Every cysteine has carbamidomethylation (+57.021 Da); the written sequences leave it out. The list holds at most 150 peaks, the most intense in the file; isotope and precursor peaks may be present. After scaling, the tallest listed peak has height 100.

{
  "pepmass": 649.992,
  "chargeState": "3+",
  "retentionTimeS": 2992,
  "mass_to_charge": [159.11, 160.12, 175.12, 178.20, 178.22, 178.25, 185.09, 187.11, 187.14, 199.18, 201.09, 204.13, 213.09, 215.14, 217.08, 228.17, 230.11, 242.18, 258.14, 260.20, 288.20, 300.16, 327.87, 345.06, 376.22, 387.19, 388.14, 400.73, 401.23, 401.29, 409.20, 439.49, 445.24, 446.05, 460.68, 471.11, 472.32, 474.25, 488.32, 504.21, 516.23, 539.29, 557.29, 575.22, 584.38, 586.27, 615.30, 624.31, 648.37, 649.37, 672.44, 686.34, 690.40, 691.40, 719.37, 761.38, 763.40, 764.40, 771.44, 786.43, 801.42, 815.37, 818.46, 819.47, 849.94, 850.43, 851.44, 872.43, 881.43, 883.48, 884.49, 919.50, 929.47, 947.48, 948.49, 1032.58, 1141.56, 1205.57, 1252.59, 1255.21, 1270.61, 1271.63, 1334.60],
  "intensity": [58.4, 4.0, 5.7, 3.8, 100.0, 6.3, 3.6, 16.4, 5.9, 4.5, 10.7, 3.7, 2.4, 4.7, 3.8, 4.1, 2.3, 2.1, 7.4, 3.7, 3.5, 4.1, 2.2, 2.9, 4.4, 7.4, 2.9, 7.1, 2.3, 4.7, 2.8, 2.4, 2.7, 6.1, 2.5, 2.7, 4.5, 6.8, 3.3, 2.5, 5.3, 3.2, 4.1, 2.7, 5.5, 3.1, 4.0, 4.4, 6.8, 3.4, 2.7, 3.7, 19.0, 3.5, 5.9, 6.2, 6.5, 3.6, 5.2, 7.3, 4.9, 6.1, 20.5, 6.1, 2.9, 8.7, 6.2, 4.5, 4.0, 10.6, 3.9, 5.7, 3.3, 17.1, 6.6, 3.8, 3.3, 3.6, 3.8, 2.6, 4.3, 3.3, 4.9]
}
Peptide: SVAEVKEEEPSDGAM(+15.99)LIK, confident
Modified residues: oxidation on M15; Chemical formula: C82H138N20O32S; Share of listed intensity explained: 38%; Bonds covered: 12 of 17; Termini: one end was not made by the enzyme
Interpreted peaks: 159.11 -> a2 | 160.12 -> a2 isotope | 187.11 -> b2 | 187.14 -> y3 2+ | 242.18 -> y2-H2O | 258.14 -> b3 | 260.20 -> y2 | 300.16 -> internal VAE | 387.19 -> b4 | 388.14 -> internal EEE | 474.25 -> y9 2+ | 516.23 -> internal KEEE | 648.37 -> y6 | 763.40 -> y7 | 764.40 -> y7 isotope | 786.43 -> y8-CH4SO | 850.43 -> y8 | 851.44 -> y8 isotope | 872.43 -> b8 | 881.43 -> y16 2+ | 883.48 -> y9-CH4SO | 884.49 -> y9-CH4SO isotope | 929.47 -> y9-H2O | 947.48 -> y9 | 1205.57 -> y11 | 1270.61 -> y12-CH4SO | 1334.60 -> y12

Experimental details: The material is from Arabidopsis thaliana. The study asks whether the Arabidopsis histone chaperone ASF1 works with the HIRA (H3.3) or CAF-1 (H3.1) deposition pathway. Immunoprecipitation-mass spectrometry of tagged ASF1A and ASF1B from inflorescences identified interacting proteins, alongside genetic, chromatin and transcriptomic analyses of asf1 mutants. Sample conditions: strain: Col-0; method: IP-MS, 140 min gradient, Orbitrap. The digesting enzyme was trypsin. The method of fragmentation was HCD.